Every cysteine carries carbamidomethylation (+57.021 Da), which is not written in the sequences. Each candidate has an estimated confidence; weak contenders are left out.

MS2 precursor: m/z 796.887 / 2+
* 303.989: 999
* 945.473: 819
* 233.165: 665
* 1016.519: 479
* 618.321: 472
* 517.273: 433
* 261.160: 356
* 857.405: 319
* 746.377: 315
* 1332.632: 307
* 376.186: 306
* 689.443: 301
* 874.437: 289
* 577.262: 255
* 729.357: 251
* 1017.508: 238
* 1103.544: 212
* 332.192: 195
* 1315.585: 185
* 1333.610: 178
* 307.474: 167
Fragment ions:
233.165 → a2+
261.160 → b2+
332.192 → y3+
376.186 → b3+
517.273 → y5+
577.262 → b5+
618.321 → y6+
729.357 → y7-NH3+
746.377 → y7+
857.405 → y8-NH3+
874.437 → y8+
945.473 → y9+
1016.519 → y10+
1103.544 → y11+
1315.585 → y13-NH3+
Putative IDs:
  FLDNSAAQQTGQNAK [very high]
PTMs: none
Calculated mass: 1591.7590 Da
Matched intensity: 72%
Cleavages seen: 10 of 14
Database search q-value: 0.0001
Protein: Ankyrin repeat and SAM domain-containing protein 4B isoform X1 (anks4b, A0AC58IKZ7)
Neutral mass: 1591.759 Da
Order taken from the database: F1-L2, G11-Q12, N13-K15

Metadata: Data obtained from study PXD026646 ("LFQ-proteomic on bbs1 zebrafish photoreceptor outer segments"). Sample organism: Danio rerio. Recorded for this sample: material: photoreceptor outer segments (retina); genotype: bbs1 knockout; time: adult, 5 months; extract: sucrose gradient enriched outer segments. The peptides result from digestion with trypsin. Recorded with HCD fragmentation (instrument: Q Exactive HF).